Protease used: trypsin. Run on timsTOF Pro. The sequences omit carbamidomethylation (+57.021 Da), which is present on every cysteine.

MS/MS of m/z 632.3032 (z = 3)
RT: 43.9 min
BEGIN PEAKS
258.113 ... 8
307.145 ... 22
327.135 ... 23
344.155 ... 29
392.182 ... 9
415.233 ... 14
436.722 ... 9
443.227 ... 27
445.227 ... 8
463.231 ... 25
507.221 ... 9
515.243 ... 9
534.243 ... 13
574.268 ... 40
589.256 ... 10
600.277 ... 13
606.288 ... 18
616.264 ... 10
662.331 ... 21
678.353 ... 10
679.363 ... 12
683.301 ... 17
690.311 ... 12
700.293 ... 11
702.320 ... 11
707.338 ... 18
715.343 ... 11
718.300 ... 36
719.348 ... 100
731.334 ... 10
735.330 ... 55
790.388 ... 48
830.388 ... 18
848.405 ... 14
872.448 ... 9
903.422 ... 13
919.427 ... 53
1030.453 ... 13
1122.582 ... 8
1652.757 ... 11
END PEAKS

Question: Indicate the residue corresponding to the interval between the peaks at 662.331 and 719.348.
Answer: Measured gap 57.017 versus residue mass 57.021: a match to glycine (G).

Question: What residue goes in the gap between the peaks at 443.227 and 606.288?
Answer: Gap: 163.061 | Match: tyrosine (Y) | Residue mass: 163.063

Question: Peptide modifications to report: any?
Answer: No, none to report.

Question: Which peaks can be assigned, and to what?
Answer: y2 at 307.145, y4 at 463.231, y6 at 662.331, y7 at 719.348, y8 at 790.388, y9 at 919.427, b3 at 344.155, b4 at 443.227, b5 at 606.288, b6 at 735.330, b7 at 848.405, y5-NH3 at 574.268, y7-NH3 at 702.320, y10-NH3 at 1030.453, y10-H2O^2 at 515.243, b3-NH3 at 327.135, b5-NH3 at 589.256, b6-NH3 at 718.300, b7-H2O at 830.388, a4 at 415.233, a6 at 707.338, int. VYE at 392.182

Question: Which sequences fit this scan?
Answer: TQNVYELQEAGAQGVCK [high]

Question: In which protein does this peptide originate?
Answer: Vitellogenin (vtg1, Q92093, Oncorhynchus mykiss), residues 147 to 163 (other genes whose proteins hold it: 45).

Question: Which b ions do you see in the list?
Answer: b3, b4, b5, b6 and b7.

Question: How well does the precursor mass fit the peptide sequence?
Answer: Calculation gives m/z 632.3036, hence an error of -0.7 ppm.

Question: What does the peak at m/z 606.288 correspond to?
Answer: The m/z 606.288 peak is b5, meaning the first 5 residues (TQNVY), charge 1+.